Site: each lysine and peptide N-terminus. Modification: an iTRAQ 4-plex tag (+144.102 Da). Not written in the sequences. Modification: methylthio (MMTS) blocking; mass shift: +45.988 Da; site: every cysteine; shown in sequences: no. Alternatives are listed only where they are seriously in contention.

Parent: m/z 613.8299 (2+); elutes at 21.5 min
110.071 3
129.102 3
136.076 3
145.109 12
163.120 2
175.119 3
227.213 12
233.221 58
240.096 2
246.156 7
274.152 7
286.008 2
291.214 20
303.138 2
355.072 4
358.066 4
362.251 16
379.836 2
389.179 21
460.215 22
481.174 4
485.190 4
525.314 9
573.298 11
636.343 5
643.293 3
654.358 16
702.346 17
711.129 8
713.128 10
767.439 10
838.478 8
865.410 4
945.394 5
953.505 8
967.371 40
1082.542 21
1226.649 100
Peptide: EDAIEYAK
Assignment confidence: secure, 99%
Chemical formula: C49[13C]6H87N11[15N]2O18; Precursor error: +1.5 ppm; Explained intensity: 60%; Cleavages seen: 7 of 7; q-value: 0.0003; Neutral mass: 1225.645 Da; Residues whose order the peaks leave open: none
Fragment assignments: 136.076 = Y immonium; 145.109 = intact tag; 246.156 = a1; 274.152 = b1; 291.214 = y1; 362.251 = y2; 389.179 = b2; 460.215 = b3; 525.314 = y3; 573.298 = b4; 636.343 = y4-H2O; 654.358 = y4; 702.346 = b5; 767.439 = y5; 838.478 = y6; 865.410 = b6; 953.505 = y7; 1226.649 = parent

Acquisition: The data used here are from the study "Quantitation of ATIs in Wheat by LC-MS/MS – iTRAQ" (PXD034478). The study covers Triticum aestivum and Triticum turgidum subsp. durum. Cleaved with trypsin. Instrument of acquisition: Q Exactive HF.